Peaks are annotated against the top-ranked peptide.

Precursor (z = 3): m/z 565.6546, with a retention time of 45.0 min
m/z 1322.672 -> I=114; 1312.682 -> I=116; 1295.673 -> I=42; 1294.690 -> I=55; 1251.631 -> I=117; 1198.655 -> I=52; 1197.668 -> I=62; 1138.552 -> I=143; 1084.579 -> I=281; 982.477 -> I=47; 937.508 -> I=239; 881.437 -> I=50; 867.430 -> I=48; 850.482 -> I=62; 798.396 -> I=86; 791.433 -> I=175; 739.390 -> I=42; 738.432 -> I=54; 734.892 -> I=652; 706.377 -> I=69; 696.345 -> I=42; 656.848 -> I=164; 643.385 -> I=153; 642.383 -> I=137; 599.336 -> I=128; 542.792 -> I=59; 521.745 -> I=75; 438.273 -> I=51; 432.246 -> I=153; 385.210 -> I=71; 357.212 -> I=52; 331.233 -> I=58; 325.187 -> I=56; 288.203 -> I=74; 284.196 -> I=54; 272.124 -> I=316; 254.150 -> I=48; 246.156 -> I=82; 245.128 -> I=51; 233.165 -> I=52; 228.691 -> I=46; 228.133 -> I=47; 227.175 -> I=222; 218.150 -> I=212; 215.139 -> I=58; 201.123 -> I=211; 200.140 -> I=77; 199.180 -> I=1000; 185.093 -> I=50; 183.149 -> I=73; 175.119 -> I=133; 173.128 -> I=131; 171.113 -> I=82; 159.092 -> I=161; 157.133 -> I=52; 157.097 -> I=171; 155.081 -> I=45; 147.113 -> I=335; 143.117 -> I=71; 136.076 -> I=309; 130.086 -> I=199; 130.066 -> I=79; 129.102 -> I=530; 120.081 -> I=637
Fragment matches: 120.081 (F immonium); 129.102 (y1-18); 130.086 (y1-17); 143.117 (int. IG-28); 147.113 (y1); 157.097 (int. GV); 171.113 (int. IG); 199.180 (a2); 200.140 (y2-18); 201.123 (y2-17); 218.150 (y2); 227.175 (b2); 272.124 (int. GVD); 284.196 (b3); 331.233 (y3); 385.210 (int. IGVD); 542.792 (y9^2); 599.336 (y10^2); 656.848 (y11^2); 706.377 (y12^2); 734.892 (y13^2); 791.433 (y14^2); 850.482 (y7); 937.508 (y8); 1084.579 (y9); 1197.668 (y10); 1295.673 (y11-17); 1312.682 (y11)
Proposed peptide: IIGVDLFSSRFELAK
P(correct): 0.99
Runners-up: n/a
Mods: none
Elemental formula: C79H127N19O22
Calculated monoisotopic mass: 1693.9403 Da
Error: +1.0 ppm
Intensity explained: 68%
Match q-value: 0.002
Neutral mass: 1693.942 Da
Residues whose order the peaks leave open: S9-E12

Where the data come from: Digestion: trypsin. Fragmentation: HCD; instrument: Q Exactive HF.